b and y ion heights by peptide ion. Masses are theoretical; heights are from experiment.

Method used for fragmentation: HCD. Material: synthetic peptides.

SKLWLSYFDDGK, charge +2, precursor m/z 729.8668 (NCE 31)
- 147.1128 (8) y(1)
- 204.1343 (35) y(2)
- 216.1343 (95) b(2)
- 319.1612 (27) y(3)
- 329.2183 (64) b(3)
- 416.1796 (3) y(7)++
- 434.1881 (23) y(4)
- 515.2977 (25) b(4)
- 581.2566 (33) y(5)
- 628.3817 (21) b(5)
- 686.3508 (8) y(11)++
- 715.4138 (5) b(6)
- 744.3199 (28) y(6)
- 831.3519 (100) y(7)
- 878.4771 (1) b(7)
- 944.4360 (88) y(8)
- 1025.5455 (1) b(8)
- 1130.5153 (100) y(9)
- 1140.5724 (4) b(9)
- 1243.5994 (68) y(10)
- 1255.5994 (8) b(10)
- 1312.6208 (2) b(11)

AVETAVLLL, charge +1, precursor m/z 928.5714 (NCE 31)
- 171.1128 (17) b(2)
- 300.1554 (12) b(3)
- 401.2031 (50) b(4)
- 472.2402 (100) b(5)
- 571.3086 (71) b(6)
- 684.3926 (43) b(7)

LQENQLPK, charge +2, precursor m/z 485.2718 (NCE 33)
- 147.1128 (23) y(1)
- 242.1499 (30) b(2)
- 244.1656 (100) y(2)
- 357.2496 (16) y(3)
- 371.1925 (2) b(3)
- 485.2354 (15) b(4)
- 485.3082 (14) y(4)
- 599.3511 (19) y(5)
- 613.2940 (8) b(5)
- 728.3937 (73) y(6)
- 856.4523 (24) y(7)

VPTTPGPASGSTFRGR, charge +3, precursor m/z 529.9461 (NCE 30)
- 197.1284 (8) b(2)
- 298.1761 (3) b(3)
- 399.2238 (4) b(4)
- 434.2252 (1) y(8)++
- 518.2701 (10) y(10)++
- 546.7809 (11) y(11)++
- 595.3073 (100) y(12)++
- 645.8311 (21) y(13)++
- 678.8489 (1) b(14)++
- 696.3549 (28) y(14)++
- 744.8813 (9) y(15)++